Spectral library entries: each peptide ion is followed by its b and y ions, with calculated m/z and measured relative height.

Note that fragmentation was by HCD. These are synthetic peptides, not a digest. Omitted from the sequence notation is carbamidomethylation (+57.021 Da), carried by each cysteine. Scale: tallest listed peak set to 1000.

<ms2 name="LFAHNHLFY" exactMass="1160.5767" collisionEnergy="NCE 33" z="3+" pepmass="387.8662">
<mz>182.08 261.16 329.15 360.68 415.70 417.22 451.22 469.26 524.75 583.30 720.36 830.39 833.44 901.43</mz>
<intensity>780 150 330 700 40 50 20 90 20 230 1000 40 40 30</intensity>
<ion>"y1" "b2" "y2" "b6^2+" "y6^2+" "b7^2+" "y7^2+" "b4" "y8^2+" "b5" "b6" "y6" "b7" "y7"</ion>
</ms2>

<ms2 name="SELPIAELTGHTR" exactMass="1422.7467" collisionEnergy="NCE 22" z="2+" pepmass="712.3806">
<mz>175.12 217.08 276.17 330.17 413.23 427.22 442.73 470.25 540.30 547.80 571.29 604.34 611.34 684.38 740.38 813.42 853.47 884.46 954.51 997.54 1094.60 1148.59</mz>
<intensity>30 120 20 110 20 30 10 60 30 1000 70 260 40 70 30 90 20 110 30 40 240 10</intensity>
<ion>"y1" "b2" "y2" "b3" "y3" "b4" "y8^2+" "y4" "b5" "y10^2+" "y5" "y11^2+" "b6" "y6" "b7" "y7" "b8" "y8" "b9" "y9" "y10" "b11"</ion>
</ms2>

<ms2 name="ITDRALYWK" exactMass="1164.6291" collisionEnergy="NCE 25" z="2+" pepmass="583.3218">
<mz>147.11 215.14 330.17 333.19 418.74 476.26 486.27 496.26 510.27 526.78 557.30 609.34 670.39 680.38 833.45 836.48 951.50 1019.53 1052.55</mz>
<intensity>650 100 20 580 230 20 30 180 70 160 20 20 310 20 1000 30 60 750 60</intensity>
<ion>"y1" "b2" "b3" "y2" "y6^2+" "y7^2+" "b4" "y3" "b8^2+" "y8^2+" "b5" "y4" "b6" "y5" "b7" "y6" "y7" "b8" "y8"</ion>
</ms2>

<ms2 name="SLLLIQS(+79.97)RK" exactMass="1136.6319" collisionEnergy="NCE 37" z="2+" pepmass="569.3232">
<mz>147.11 201.12 303.21 314.21 427.29 470.21 598.27 711.35 824.44 937.52</mz>
<intensity>50 1000 60 670 100 20 20 40 50 20</intensity>
<ion>"y1" "b2" "y2" "b3" "b4" "y3" "y4" "y5" "y6" "y7"</ion>
</ms2>

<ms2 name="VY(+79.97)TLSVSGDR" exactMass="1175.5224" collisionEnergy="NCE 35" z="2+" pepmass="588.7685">
<mz>175.12 290.15 343.11 347.17 434.20 444.15 533.27 539.23 557.24 620.30 733.38 834.43 1077.46</mz>
<intensity>320 20 800 80 390 380 260 30 20 910 410 1000 330</intensity>
<ion>"y1" "y2" "b2" "y3" "y4" "b3" "y5" "y9^2+" "b4" "y6" "y7" "y8" "y9"</ion>
</ms2>

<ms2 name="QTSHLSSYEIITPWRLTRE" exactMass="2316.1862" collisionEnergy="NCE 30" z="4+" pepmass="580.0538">
<mz>148.06 371.18 454.20 479.27 517.23 529.79 567.29 586.33 642.87 667.69 707.40 730.38 788.93 832.44 875.96 904.42 932.50 1033.46</mz>
<intensity>180 50 40 280 80 490 40 1000 990 50 740 50 150 210 190 40 70 90</intensity>
<ion>"y1" "b7^2+" "b4" "y7^2+" "b9^2+" "y8^2+" "b5" "y9^2+" "y10^2+" "y16^3+" "y11^2+" "y18^3+" "y12^2+" "y13^2+" "y14^2+" "b8" "y15^2+" "b9"</ion>
</ms2>

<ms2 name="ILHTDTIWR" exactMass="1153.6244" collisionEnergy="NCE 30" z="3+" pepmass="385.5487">
<mz>175.12 227.18 290.66 361.20 364.23 464.74 474.28 521.28 575.33 580.31 681.36 690.36 791.40</mz>
<intensity>440 10 10 1000 120 200 210 50 180 120 130 100 390</intensity>
<ion>"y1" "b2" "b5^2+" "y2" "b3" "y7^2+" "y3" "y8^2+" "y4" "b5" "b6" "y5" "y6"</ion>
</ms2>

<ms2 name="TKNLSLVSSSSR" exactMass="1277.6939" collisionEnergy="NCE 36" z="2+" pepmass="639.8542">
<mz>175.12 230.15 262.15 344.19 349.18 436.22 457.28 523.25 544.31 589.33 622.32 657.39 735.40 756.46 822.43 935.52 1049.56</mz>
<intensity>100 310 20 220 20 80 50 270 10 40 340 10 320 10 840 450 1000</intensity>
<ion>"y1" "b2" "y2" "b3" "y3" "y4" "b4" "y5" "b5" "y11^2+" "y6" "b6" "y7" "b7" "y8" "y9" "y10"</ion>
</ms2>

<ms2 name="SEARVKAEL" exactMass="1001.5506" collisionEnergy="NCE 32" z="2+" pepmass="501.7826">
<mz>132.10 217.08 261.14 332.18 336.20 371.71 393.75 436.24 444.22 458.27 460.28 543.29 671.38 742.42 786.48 871.46 915.53</mz>
<intensity>250 560 90 60 90 530 540 850 290 70 80 280 1000 670 390 290 70</intensity>
<ion>"y1" "b2" "y2" "y3" "b6^2+" "b7^2+" "y7^2+" "b8^2+" "b4" "y8^2+" "y4" "b5" "b6" "b7" "y7" "b8" "y8"</ion>
</ms2>

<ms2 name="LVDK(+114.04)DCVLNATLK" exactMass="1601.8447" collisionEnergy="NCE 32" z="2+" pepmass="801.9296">
<mz>147.11 213.16 260.20 328.19 361.24 432.28 546.32 570.32 638.34 659.41 685.35 695.85 745.39 758.48 845.38 918.51 944.45 1033.53 1057.53 1275.67 1390.70</mz>
<intensity>280 220 250 70 290 220 350 100 120 450 70 290 220 210 100 490 100 1000 80 100 330</intensity>
<ion>"y1" "b2" "y2" "b3" "y3" "y4" "y5" "b4" "y10^2+" "y6" "b5" "y11^2+" "y12^2+" "y7" "b6" "y8" "b7" "y9" "b8" "y10" "y11"</ion>
</ms2>

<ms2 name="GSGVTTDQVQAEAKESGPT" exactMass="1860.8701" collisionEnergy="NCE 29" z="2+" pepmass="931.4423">
<mz>145.06 202.08 217.12 274.14 301.15 361.17 402.20 445.22 490.21 503.25 618.31 689.35 730.85 746.33 781.37 818.39 845.40 871.91 889.43 973.46 1017.48 1044.50 1116.55 1173.54 1244.61 1359.64 1372.67 1460.69 1501.71 1561.73 1588.74 1645.77</mz>
<intensity>30 90 1000 270 310 110 300 10 90 110 650 810 20 190 70 550 260 30 850 90 710 70 510 50 270 350 20 320 110 320 100 100</intensity>
<ion>"b2" "b3" "y2" "y3" "b4" "y4" "b5" "y9^2+" "y5" "b6" "y6" "y7" "y14^2+" "b8" "y15^2+" "y8" "b9" "b18^2+" "y9" "b10" "y10" "b11" "y11" "b12" "y12" "y13" "b14" "y14" "b15" "y15" "b16" "b17"</ion>
</ms2>

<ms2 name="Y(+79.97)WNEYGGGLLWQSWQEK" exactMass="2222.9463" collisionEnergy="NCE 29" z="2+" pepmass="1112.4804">
<mz>276.16 404.21 430.12 544.16 590.29 673.20 677.33 805.38 836.27 991.46 1104.55 1274.65 1331.67 1388.70 1551.76 1680.80 1794.84</mz>
<intensity>90 110 1000 120 270 540 620 540 100 840 470 130 240 870 340 110 90</intensity>
<ion>"y2" "y3" "b2" "b3" "y4" "b4" "y5" "y6" "b5" "y7" "y8" "y10" "y11" "y12" "y13" "y14" "y15"</ion>
</ms2>

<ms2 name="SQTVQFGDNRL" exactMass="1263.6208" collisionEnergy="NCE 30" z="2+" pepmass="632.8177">
<mz>216.10 317.15 402.25 416.21 425.21 517.27 574.29 589.30 691.34 721.36 849.42 948.49 1049.54</mz>
<intensity>760 370 350 110 40 70 560 30 40 720 1000 460 690</intensity>
<ion>"b2" "b3" "y3" "b4" "y7^2+" "y4" "y5" "y10^2+" "b6" "y6" "y7" "y8" "y9"</ion>
</ms2>

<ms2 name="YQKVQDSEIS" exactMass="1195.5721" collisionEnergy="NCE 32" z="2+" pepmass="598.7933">
<mz>106.05 219.13 292.13 381.69 420.22 425.21 489.73 519.29 647.35 762.38 849.41 905.46 978.45</mz>
<intensity>140 420 500 90 90 120 150 320 130 220 130 240 1000</intensity>
<ion>"y1" "y2" "b2" "b6^2+" "b3" "b7^2+" "b8^2+" "b4" "b5" "b6" "b7" "y8" "b8"</ion>
</ms2>